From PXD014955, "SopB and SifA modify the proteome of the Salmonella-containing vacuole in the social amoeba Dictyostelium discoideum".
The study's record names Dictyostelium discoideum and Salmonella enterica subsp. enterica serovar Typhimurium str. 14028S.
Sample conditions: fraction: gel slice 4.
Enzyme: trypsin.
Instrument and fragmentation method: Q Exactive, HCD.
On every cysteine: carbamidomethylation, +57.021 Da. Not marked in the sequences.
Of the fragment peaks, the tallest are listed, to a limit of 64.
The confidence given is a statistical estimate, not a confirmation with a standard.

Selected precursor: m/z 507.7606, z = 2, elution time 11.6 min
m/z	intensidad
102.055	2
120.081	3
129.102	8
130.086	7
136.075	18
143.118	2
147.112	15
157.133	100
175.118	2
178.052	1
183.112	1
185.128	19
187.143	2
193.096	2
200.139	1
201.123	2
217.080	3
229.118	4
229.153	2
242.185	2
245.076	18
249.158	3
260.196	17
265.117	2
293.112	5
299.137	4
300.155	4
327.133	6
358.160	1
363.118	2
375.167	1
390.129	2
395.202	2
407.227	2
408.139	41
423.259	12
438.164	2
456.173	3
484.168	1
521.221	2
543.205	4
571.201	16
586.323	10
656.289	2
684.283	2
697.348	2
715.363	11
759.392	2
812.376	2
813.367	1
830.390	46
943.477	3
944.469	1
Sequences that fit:
1. ALDEYYIK: 99%
PTMs: none
Formula: C48H71N9O15
Mass error: -0.3 ppm
Backbone bonds with an ion: 7 of 7
Taxon: Dictyostelium discoideum
Order not shown by the fragments: none
What each peak is:
147.112	y1
260.196	y2
423.259	y3
586.323	y4
715.363	y5
830.390	y6
943.477	y7
185.128	b2
300.155	b3
129.102	y1-H2O
130.086	y1-NH3
242.185	y2-H2O
697.348	y5-H2O
812.376	y6-H2O
813.367	y6-NH3
157.133	a2
201.123	internal-LD-CO
217.080	internal-DE-CO
229.118	internal-LD
245.076	internal-DE
265.117	internal-EY-CO
293.112	internal-EY
299.137	internal-YY-CO
327.133	internal-YY
358.160	internal-LDE
390.129	internal-DEY-H2O
408.139	internal-DEY
438.164	internal-EYY-H2O
456.173	internal-EYY
521.221	internal-LDEY
571.201	internal-DEYY
102.055	imm. E
136.075	imm. Y